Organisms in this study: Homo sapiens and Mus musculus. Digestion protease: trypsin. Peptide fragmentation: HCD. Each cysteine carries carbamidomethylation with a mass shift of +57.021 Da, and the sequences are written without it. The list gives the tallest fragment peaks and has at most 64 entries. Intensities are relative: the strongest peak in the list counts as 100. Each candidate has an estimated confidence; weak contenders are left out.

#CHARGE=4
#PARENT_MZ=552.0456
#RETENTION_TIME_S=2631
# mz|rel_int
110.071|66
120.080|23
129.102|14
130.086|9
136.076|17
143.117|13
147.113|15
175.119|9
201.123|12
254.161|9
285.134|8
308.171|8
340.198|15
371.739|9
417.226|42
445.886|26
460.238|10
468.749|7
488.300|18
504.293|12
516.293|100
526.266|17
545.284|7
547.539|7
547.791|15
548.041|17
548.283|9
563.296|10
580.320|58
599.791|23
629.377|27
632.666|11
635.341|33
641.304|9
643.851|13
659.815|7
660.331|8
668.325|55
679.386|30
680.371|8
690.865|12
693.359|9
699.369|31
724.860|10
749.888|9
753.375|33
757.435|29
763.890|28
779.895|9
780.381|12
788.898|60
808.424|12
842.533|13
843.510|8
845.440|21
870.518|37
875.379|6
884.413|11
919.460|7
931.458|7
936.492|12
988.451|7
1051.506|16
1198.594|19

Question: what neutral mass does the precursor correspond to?
From (m/z − 1.00728) × 4 we get 2204.153 Da.

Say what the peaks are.
y1 (147.113), y4 (580.320), y5 (679.386), y5++ (340.198), y6 (808.424), y7 (936.492), y7++ (468.749), y8++ (526.266), y9 (1198.594), y9++ (599.791), y10++ (668.325), y10+++ (445.886), y12++ (753.375), y13++ (788.898), y14++ (845.440), b2 (254.161), b3 (417.226), b4 (516.293), b5 (629.377), b7 (757.435), b8 (870.518), b9++ (504.293), b11++ (635.341), b12++ (699.369), b13++ (763.890), b16+++ (632.666), y1-H2O (129.102), y1-NH3 (130.086), y4-NH3 (563.296), y7-NH3 (919.460), y7-NH3++ (460.238), y10-NH3++ (659.815), y13-H2O++ (779.895), y13-NH3++ (780.381), a4 (488.300), precursor-H2O++++ (547.539), precursor-NH3++++ (547.791), internal-HF (285.134), internal-GLH (308.171), immonium H (110.071), immonium F (120.080), immonium Y (136.076), precursor-NH3++++ isotope (548.041)

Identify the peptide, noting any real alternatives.
* RPYVIAGLHFDQEVNRYK (confidence 99%)

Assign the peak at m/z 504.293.
The peak at m/z 504.293 is assigned to b9++, which represents the first 9 residues (RPYVIAGLH), charge 2+.

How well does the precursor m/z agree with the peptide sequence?
The calculated value is m/z 552.0445, and the resulting error is +1.9 ppm.